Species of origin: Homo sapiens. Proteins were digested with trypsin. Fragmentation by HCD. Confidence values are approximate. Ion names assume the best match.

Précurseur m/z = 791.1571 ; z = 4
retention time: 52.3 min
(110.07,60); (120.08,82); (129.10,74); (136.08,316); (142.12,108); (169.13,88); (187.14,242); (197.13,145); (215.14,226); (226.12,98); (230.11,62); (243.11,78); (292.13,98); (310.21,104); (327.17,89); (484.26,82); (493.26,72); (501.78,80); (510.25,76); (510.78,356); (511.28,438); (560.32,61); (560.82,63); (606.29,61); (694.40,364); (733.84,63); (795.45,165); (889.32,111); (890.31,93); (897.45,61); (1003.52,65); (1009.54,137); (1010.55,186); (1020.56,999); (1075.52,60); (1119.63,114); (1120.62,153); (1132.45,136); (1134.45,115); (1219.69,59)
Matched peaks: y4 (484.26) | y6 +PL (694.40) | y7 +T (795.45) | y9 +PQ (1020.56) | y9²⁺ (510.78) | y10 +V (1119.63) | y10²⁺ (560.32) | b2 +LT (215.14) | y9-NH3 (1003.52) | y9-H2O²⁺ (501.78) | b2-H2O (197.13) | b3-H2O (310.21) | a2 (187.14) | int(PQ) (226.12) | int(TQ) (230.11) | int(NQ) (243.11) | int(PQT) (327.17) | imm(H) (110.07) | imm(F) (120.08) | y10²⁺ iso1 (560.82)
Ranking:
#1 LTITQFMN[Deamidated]HPWINQSMVVPQTPLHTAR, very low
#2 LTITQFMNHPWIN[Deamidated]QSMVVPQTPLHTAR, very low
#3 LTITQFMNHPWINQ[Deamidated]SMVVPQTPLHTAR, very low
#4 LTITQ[Deamidated]FMNHPWINQSMVVPQTPLHTAR, very low
Neutral mass: 3160.599 Da